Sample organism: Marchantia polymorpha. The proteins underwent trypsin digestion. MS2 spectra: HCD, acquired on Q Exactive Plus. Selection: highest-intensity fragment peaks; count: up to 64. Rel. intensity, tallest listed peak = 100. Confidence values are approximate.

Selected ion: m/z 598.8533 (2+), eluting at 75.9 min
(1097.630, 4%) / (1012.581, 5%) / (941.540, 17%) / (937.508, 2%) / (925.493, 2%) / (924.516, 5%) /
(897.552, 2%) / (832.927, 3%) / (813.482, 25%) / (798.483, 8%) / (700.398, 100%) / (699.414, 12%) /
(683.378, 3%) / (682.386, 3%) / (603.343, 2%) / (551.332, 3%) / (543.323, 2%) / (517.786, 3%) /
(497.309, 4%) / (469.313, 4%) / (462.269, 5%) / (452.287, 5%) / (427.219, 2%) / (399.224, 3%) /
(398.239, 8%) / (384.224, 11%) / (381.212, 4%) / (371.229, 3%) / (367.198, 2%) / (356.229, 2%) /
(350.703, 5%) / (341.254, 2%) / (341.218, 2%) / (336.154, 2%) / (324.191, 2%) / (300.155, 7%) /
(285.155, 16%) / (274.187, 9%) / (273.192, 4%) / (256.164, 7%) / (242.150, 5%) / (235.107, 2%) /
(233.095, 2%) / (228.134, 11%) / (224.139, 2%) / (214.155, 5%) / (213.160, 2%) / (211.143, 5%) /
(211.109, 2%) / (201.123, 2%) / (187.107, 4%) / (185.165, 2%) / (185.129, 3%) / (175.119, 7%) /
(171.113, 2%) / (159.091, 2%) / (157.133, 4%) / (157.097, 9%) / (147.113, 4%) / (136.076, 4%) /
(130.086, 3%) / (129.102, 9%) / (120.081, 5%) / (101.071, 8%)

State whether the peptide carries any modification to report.
No, nothing to report.

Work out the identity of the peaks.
{"175.119": "y1", "274.187": "y2", "603.343": "y5", "700.398": "y6", "350.703": "y6^2", "813.482": "y7", "941.540": "y8", "1097.630": "y10", "157.097": "b2", "256.164": "b3", "384.224": "b4", "497.309": "b5", "682.386": "y6-H2O", "683.378": "y6-NH3", "398.239": "y7-H2O^2", "924.516": "y8-NH3", "462.269": "y8-H2O^2", "367.198": "b4-NH3", "129.102": "a2", "356.229": "a4", "469.313": "a5", "201.123": "int TV", "211.143": "int LP", "214.155": "int QL-CO", "228.134": "int VQ", "242.150": "int QL", "285.155": "int GVQ", "341.218": "int VQL", "427.219": "int PTVE", "101.071": "Imm-Q"}

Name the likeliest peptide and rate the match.
VGVQLPTVEVR
Confidence: near certain, 99%
Further peaks fit a co-eluting peptide: LADVVGVTLGPR (2+), giving b2 185.129, b3 300.155, b4 399.224, y5 543.323, y7 699.414, y8 798.483, y9 897.552, y10 1012.581